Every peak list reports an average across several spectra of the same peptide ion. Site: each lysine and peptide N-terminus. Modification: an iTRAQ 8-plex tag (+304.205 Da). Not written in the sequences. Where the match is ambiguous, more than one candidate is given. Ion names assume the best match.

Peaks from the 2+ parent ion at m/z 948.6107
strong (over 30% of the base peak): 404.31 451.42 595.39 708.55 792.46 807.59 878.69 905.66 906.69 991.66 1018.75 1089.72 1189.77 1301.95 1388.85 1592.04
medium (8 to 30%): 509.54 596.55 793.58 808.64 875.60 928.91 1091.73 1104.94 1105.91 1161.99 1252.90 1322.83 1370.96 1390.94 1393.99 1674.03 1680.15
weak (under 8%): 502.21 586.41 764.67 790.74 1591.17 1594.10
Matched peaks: 451.42 [y1 +K], 595.39 [y3 +SG], 708.55 [y4 +L], 807.59 [y5 +V], 878.69 [y6 +A], 991.66 [y7 +L], 1104.94 [y8 +L], 1322.83 [y10 +AF], 1393.99 [y11 +A], 404.31 [b1 +V], 792.46 [b5], 905.66 [b6 +L], 1018.75 [b7 +L], 1089.72 [b8 +A], 1301.95 [b10 +VL], 1388.85 [b11 +S], 790.74 [y5-NH3], 1370.96 [b11-H2O], 764.67 [a5], 596.55 [y3 isotope], 793.58 [b5 isotope], 808.64 [y5 isotope], 906.69 [b6 isotope], 1105.91 [y8 isotope]
Best match: VVAAFLLAVLSGK 99%
Modifications: only the fixed ones
Theoretical neutral mass: 1895.2069 Da
From protein: Large ribosomal subunit protein P2z (RPP2A, P51407)

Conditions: This sample is of Arabidopsis thaliana origin. Ions fragmented via CID. Low-resolution MS/MS; allow 0.5 m/z on fragment masses.